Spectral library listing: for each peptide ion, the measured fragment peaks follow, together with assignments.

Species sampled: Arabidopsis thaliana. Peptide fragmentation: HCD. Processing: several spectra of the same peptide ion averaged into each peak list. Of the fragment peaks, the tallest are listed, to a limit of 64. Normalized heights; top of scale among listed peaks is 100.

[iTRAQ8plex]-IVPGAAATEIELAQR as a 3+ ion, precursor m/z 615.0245
<peaks>
141.093 ... 12%
143.100 ... 11%
155.081 ... 37% PG internal
175.118 ... 34% y1
197.128 ... 10% VP internal
200.102 ... 9% AQ internal
201.184 ... 9%
215.138 ... 18% EI-CO internal
226.118 ... 47% PGA internal
231.097 ... 12% TE internal
243.133 ... 17% EI internal
286.151 ... 12% y2-NH3
297.155 ... 15% PGAA internal
304.224 ... 7%
305.208 ... 16% tag ion
374.213 ... 12% y3
390.297 ... 13% a1
418.292 ... 100% b1
487.297 ... 23% y4
517.360 ... 74% b2
671.433 ... 18% b4
729.423 ... 17% y6
742.473 ... 15% b5
</peaks>
Confidence: 99%

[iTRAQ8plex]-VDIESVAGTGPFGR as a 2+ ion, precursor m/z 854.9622
<peaks>
106.665 ... 8%
109.453 ... 13%
109.470 ... 14%
109.486 ... 14%
127.086 ... 12% GP-CO internal
141.074 ... 9%
141.095 ... 22%
141.124 ... 10%
143.099 ... 19%
145.109 ... 13%
155.081 ... 12% GP internal
158.093 ... 14% y1-NH3
171.039 ... 10%
173.129 ... 9%
175.119 ... 40% y1
184.257 ... 10%
184.294 ... 12%
184.330 ... 11%
201.122 ... 16%
201.185 ... 41%
203.184 ... 32%
205.190 ... 13%
217.134 ... 28% PF-CO internal
219.196 ... 12%
232.141 ... 8% y2
245.128 ... 12% PF internal
250.843 ... 10%
302.150 ... 20% GPF internal
304.226 ... 18%
305.210 ... 15% tag ion
319.177 ... 16%
361.114 ... 10%
361.216 ... 29%
361.312 ... 15%
362.183 ... 11% y3-NH3
376.283 ... 14% a1
404.279 ... 48% b1
427.184 ... 11%
451.303 ... 9%
459.235 ... 35% y4-NH3
473.251 ... 8%
476.259 ... 22% y4
499.221 ... 11%
516.256 ... 40% y5-NH3
519.305 ... 100% b2
526.250 ... 11%
533.282 ... 25% y5
564.393 ... 15%
632.388 ... 12% b3
634.340 ... 8% y6
674.326 ... 13% y7-NH3
691.356 ... 29% y7
745.381 ... 9% y8-NH3
761.431 ... 25% b4
762.386 ... 30% y8
830.453 ... 20% b5-H2O
848.460 ... 15% b5
861.459 ... 14% y9
948.491 ... 47% y10
1077.522 ... 15% y11
1190.621 ... 53% y12
1305.646 ... 21% y13
1404.731 ... 20%
1405.712 ... 10%
</peaks>
Confidence: 99%

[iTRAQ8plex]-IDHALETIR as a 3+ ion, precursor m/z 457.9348
<peaks>
109.803 ... 2%
110.071 ... 100% immonium H
110.339 ... 2%
141.093 ... 5%
143.099 ... 4%
145.100 ... 4%
147.109 ... 3%
153.107 ... 9%
157.133 ... 5% AL-CO internal
158.092 ... 5% y1-NH3
159.103 ... 3%
161.110 ... 3%
175.118 ... 17% y1
185.128 ... 3% AL internal
187.143 ... 9% TI-CO internal
201.184 ... 10%
203.183 ... 6%
209.103 ... 3% HA internal
213.087 ... 2%
215.139 ... 4% TI internal
219.194 ... 5%
225.098 ... 3% DH-CO internal
243.133 ... 4% LE internal
253.092 ... 3% DH internal
271.175 ... 5% y2-NH3
305.208 ... 4% tag ion
312.689 ... 6%
321.694 ... 3%
326.171 ... 3%
326.687 ... 3% b3-H2O²⁺
335.692 ... 11% b3²⁺
371.214 ... 2% b4²⁺
389.249 ... 6% y3
390.298 ... 3% a1
418.292 ... 13% b1
518.292 ... 5% y4
533.319 ... 33% b2
631.375 ... 10% y5
702.414 ... 9% y6
</peaks>
Confidence: 99%

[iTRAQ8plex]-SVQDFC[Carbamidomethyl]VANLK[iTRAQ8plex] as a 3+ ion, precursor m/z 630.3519
<peaks>
101.071 ... 9% immonium Q
129.102 ... 8%
130.086 ... 7%
133.043 ... 48% immonium C(cam)
136.075 ... 17%
139.086 ... 8%
141.093 ... 19%
143.100 ... 16%
145.108 ... 19%
147.109 ... 12%
149.116 ... 9%
159.104 ... 9%
161.111 ... 8%
163.111 ... 8%
171.073 ... 9%
175.118 ... 23%
186.087 ... 8%
201.184 ... 70%
203.183 ... 43%
205.190 ... 21%
215.121 ... 9%
217.096 ... 6%
219.195 ... 36%
221.194 ... 22%
223.201 ... 10%
232.111 ... 13%
233.132 ... 6%
235.108 ... 13%
244.093 ... 15%
305.209 ... 16% tag ion
332.125 ... 9%
374.230 ... 30%
392.241 ... 44% b1
418.293 ... 18%
434.251 ... 39%
451.314 ... 64% y1
463.315 ... 10% a2
473.299 ... 13% b2-H2O
491.309 ... 36% b2
564.398 ... 12% y2
619.369 ... 30% b3
678.442 ... 8% y3
734.395 ... 100% b4
881.461 ... 15% b5
950.481 ... 15%
</peaks>
Confidence: 99%